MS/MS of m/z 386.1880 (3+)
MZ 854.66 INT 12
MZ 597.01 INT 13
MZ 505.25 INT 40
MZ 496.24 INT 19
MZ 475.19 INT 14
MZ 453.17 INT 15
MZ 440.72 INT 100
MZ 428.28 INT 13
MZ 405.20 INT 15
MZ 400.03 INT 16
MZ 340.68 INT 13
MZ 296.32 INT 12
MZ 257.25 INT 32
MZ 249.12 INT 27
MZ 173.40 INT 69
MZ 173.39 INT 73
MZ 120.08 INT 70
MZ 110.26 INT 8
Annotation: y3+ at 428.28, y5++ at 340.68, y6++ at 405.20, y7++ at 440.72, y8++ at 505.25, y8-H2O++ at 496.24, a2+ at 249.12, internal AEHD at 453.17, imm F at 120.08
Matches:
1. FEAEHDRPR (prob. 99%)
Mods: none | Mass error: +0.0 ppm | Cleavages seen: 5 of 8 | Protein match: cytochrome-c oxidase (ctaE, A0A0D8FWS5) | Taxon: Ferrimicrobium acidiphilum | Observed mass: 1155.542 Da | Order taken from the database: H5-D6, R7-R9

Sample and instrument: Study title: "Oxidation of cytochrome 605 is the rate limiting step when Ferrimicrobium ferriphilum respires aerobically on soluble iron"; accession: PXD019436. The analysed material came from Ferrimicrobium acidiphilum DSM 19497. The sample: run type: fraction series; strain: DSM 19497; material: cells; fraction: basic reverse phase fraction 03. Peptides were produced with trypsin as the protease. Data were collected with HCD fragmentation on Orbitrap Fusion.